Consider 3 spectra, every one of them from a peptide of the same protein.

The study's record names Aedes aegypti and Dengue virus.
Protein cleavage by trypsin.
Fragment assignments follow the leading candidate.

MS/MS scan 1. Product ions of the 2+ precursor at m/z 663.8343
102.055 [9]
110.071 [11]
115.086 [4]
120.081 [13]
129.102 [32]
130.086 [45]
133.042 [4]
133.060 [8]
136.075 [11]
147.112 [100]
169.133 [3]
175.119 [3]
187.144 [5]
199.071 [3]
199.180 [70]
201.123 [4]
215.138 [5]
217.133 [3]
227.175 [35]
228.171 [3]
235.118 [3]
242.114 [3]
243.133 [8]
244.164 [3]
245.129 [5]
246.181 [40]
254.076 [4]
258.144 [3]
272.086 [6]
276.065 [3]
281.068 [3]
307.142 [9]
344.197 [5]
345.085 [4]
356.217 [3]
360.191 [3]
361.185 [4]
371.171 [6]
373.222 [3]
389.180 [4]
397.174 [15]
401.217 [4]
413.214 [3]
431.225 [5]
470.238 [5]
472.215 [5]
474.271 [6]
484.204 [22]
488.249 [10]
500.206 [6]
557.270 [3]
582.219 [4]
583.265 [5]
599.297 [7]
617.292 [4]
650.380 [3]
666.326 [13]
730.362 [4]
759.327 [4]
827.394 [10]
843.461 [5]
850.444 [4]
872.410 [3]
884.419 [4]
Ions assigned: 102.055 immonium E, 120.081 immonium F, 129.102 y1-H2O+, 130.086 y1-NH3+, 147.112 y1+, 199.180 a2+, 215.138 internal LE-CO, 217.133 internal PF-CO, 227.175 b2+, 228.171 y2-H2O+, 242.114 internal SGP, 243.133 internal LE, 245.129 internal PF, 246.181 y2+, 344.197 internal PFV, 356.217 b3+, 389.180 internal SGPF, 397.174 y3+, 401.217 internal GPFV, 431.225 internal PFVS, 484.204 y4+, 582.219 internal PFVSC(+47.98), 827.394 y7+, 843.461 b8+, 884.419 y8+
Assignment: ILESGPFVSC(+47.98)VK (prob. 90%)

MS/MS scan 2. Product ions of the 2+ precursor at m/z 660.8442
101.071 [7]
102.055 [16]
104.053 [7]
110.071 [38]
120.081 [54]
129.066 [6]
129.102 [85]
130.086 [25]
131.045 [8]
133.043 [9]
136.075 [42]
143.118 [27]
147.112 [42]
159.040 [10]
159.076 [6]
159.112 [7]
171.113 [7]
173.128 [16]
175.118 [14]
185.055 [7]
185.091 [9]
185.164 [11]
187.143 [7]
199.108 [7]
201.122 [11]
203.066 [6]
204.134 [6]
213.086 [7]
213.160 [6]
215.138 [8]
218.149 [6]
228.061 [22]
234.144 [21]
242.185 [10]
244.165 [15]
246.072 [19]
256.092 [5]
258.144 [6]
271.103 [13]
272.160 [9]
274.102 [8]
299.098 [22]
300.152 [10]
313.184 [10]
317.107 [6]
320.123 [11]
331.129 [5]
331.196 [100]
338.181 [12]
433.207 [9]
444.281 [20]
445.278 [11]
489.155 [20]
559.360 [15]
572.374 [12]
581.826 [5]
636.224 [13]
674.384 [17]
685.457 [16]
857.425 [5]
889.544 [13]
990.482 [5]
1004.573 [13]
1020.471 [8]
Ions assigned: 120.081 immonium F, 129.102 y1-H2O+, 130.086 y1-NH3+, 131.045 a1+, 147.112 y1+, 159.040 b1+, 159.076 internal SA, 185.091 internal PS, 228.061 b2-H2O+, 234.144 y2+, 242.185 internal LK, 246.072 b2+, 256.092 internal SAD-H2O, 274.102 internal SAD, 299.098 b3-H2O+, 313.184 y3-H2O+, 317.107 b3+, 320.123 internal DGF, 331.196 y3+, 433.207 internal DGFL, 444.281 y4+, 445.278 y8++, 489.155 b5+, 572.374 y5+, 581.826 y11++, 636.224 b6+, 685.457 y6+, 889.544 y8+, 990.482 b9+, 1004.573 y9+
Assignment: (+43.01)-DSADGFLKIPSK (prob. 90%)

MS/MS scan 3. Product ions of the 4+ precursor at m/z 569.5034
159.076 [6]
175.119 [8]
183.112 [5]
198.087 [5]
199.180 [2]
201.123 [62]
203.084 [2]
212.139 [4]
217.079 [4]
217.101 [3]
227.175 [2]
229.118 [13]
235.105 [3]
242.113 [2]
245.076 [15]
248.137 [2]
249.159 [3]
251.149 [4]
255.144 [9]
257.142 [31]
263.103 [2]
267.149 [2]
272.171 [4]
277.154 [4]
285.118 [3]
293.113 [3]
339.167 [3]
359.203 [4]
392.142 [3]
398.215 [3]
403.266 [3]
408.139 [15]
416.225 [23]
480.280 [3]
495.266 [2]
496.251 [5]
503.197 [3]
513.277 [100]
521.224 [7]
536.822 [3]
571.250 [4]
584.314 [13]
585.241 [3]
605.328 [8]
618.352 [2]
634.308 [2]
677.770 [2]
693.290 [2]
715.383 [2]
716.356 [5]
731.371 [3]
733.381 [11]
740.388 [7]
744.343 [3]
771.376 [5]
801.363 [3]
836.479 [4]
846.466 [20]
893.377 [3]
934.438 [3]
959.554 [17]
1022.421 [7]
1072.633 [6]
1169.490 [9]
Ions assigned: 159.076 internal SA, 175.119 y1+, 201.123 a2+, 229.118 b2+, 235.105 internal FS, 242.113 internal PGS, 245.076 internal DE, 248.137 y5-H2O++, 255.144 y2-NH3+, 257.142 y5++, 263.103 internal FD, 272.171 y2+, 339.167 internal PGSP, 359.203 y3+, 392.142 internal FDE, 398.215 y4-H2O+, 416.225 y4+, 495.266 y5-H2O+, 496.251 y5-NH3+, 513.277 y5+, 584.314 y6+, 693.290 b11-H2O++, 744.343 y7+, 801.363 y8+, 893.377 b7+, 1022.421 b8+, 1169.490 b9+
Assignment: IN(+0.98)NC(+57.02)KFDEFFSAGC(+57.02)APGSPR (prob. 95%)

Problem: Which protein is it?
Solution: Serotransferrin (TF, Q29443, Bos taurus).

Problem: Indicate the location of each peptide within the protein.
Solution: ILESGPFVSCVK (48-59), DSADGFLKIPSK (320-331), INNCKFDEFFSAGCAPGSPR (494-513).

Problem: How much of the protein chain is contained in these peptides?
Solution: Of 704 residues, they cover 44 (6%).